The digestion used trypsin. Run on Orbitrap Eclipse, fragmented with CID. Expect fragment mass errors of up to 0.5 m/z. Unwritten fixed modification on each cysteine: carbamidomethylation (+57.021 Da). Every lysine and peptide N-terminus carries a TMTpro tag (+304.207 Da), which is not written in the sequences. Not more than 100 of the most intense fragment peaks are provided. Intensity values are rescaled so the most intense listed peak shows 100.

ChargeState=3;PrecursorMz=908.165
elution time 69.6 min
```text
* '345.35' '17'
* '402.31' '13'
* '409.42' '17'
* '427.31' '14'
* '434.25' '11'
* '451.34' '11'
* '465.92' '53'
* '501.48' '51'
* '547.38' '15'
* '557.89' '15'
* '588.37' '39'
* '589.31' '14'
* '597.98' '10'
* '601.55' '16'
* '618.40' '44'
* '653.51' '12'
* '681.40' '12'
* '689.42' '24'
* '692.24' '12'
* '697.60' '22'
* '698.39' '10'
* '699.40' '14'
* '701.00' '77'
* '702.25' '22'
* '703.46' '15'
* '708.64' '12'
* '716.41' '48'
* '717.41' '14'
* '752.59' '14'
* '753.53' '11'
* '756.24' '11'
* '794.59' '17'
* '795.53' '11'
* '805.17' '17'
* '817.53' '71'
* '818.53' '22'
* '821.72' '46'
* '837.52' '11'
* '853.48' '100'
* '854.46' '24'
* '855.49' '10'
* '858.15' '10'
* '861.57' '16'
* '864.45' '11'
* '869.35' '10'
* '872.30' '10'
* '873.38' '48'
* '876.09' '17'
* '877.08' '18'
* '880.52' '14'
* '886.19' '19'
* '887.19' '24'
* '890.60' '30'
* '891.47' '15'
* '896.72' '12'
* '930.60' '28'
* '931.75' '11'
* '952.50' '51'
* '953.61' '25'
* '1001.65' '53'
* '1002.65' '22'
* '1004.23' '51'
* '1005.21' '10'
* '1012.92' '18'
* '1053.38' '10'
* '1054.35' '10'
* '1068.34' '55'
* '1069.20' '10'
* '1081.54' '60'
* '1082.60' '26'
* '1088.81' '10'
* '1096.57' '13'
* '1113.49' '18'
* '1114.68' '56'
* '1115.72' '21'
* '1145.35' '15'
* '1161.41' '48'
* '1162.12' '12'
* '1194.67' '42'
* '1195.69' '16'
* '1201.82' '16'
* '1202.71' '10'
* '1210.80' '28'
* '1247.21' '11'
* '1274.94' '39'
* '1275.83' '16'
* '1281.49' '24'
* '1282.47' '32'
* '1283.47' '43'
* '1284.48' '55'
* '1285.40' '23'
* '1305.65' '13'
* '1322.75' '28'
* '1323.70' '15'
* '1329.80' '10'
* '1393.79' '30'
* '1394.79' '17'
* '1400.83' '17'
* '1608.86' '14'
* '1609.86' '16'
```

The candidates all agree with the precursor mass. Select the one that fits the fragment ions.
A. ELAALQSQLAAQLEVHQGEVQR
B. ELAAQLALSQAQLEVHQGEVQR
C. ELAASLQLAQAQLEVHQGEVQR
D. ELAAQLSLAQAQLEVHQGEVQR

Candidate B. Looking at matched b and y ions, we get 29 for A, 36 for B, 28 for C and 32 for D.

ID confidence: 99%
Peak labels: 402.31 (y3+); 427.31 (y7++); 434.25 (b1+); 501.48 (b7++); 547.38 (b2+); 588.37 (y5+); 589.31 (y5+ isotope); 597.98 (y10++); 618.40 (b3+); 689.42 (b4+); 697.60 (y12++); 699.40 (y6-NH3+); 701.00 (b11++); 716.41 (y6+); 717.41 (y6+ isotope); 805.17 (y14++); 817.53 (b5+); 818.53 (b5+ isotope); 821.72 (b13++); 853.48 (y7+); 854.46 (y7+ isotope); 861.57 (y15++); 877.08 (b14-H2O++); 886.19 (b14++); 930.60 (b6+); 931.75 (b6+ isotope); 952.50 (y8+); 1001.65 (b7+); 1002.65 (b7+ isotope); 1004.23 (b16++); 1053.38 (y19++); 1068.34 (b17++); 1081.54 (y9+); 1082.60 (y9+ isotope); 1088.81 (y20++); 1114.68 (b8+); 1115.72 (b8+ isotope); 1145.35 (y21++); 1161.41 (b19++); 1194.67 (y10+); 1195.69 (y10+ isotope); 1201.82 (b9+ or b20-H2O++); 1210.80 (b20++); 1274.94 (b21++); 1305.65 (y11-NH3+); 1322.75 (y11+); 1323.70 (y11+ isotope); 1329.80 (b10+); 1393.79 (y12+); 1394.79 (y12+ isotope); 1400.83 (b11+); 1608.86 (y14+); 1609.86 (y14+ isotope)